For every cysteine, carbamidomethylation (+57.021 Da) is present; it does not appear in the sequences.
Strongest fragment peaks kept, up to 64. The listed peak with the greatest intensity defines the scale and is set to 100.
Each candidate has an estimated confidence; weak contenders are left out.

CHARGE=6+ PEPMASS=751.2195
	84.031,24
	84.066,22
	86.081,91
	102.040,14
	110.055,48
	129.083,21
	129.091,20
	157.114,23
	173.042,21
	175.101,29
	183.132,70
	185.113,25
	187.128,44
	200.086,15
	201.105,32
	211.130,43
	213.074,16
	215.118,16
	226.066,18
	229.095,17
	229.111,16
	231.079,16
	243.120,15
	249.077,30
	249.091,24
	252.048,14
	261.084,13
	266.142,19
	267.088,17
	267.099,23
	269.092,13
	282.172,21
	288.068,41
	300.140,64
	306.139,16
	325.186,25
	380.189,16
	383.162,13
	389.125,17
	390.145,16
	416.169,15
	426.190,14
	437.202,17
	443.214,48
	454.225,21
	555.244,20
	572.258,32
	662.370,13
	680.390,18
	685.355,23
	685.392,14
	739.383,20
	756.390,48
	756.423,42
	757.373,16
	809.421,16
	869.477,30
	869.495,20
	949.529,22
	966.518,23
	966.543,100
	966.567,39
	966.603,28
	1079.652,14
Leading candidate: LADLMEEHKTELAQLETLDN[Deamidated]GKPINETTNGDIPLAIEHMR with an M+1 precursor [outside chance]; or LADLMEEHKTELAQLETLDNGKPINETTN[Deamidated]GDIPLAIEHMR with an M+1 precursor [outside chance]; or LADLMEEHKTELAQLETLDNGKPINETTNGDIPLAIEHMR with an M+2 precursor [outside chance]; or LADLMEEHKTELAQLETLDNGKPIN[Deamidated]ETTNGDIPLAIEHMR with an M+1 precursor [outside chance]
A deamidated peptide is hard to tell from a heavier isotope of the unmodified one.
Measured neutral mass: 4501.273 Da (M+1 peak)
Peak annotations under the best match: 443.21 (y3), 572.26 (y4), 685.36 (y5), 756.39 (y6), 869.48 (y7), 966.52 (y8), 426.19 (y3-17), 555.24 (y4-17)

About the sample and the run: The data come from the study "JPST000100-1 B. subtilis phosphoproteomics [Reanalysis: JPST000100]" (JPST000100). Sample source (organism): Bacillus subtilis. Bacterial protein digestion, phosphopeptide enrichment, LC-MS/MS on a TripleTOF 5600. Sample conditions: extract: phosphopeptide enrichment. Proteolysis was carried out with trypsin. Spectra were acquired on TripleTOF 5600.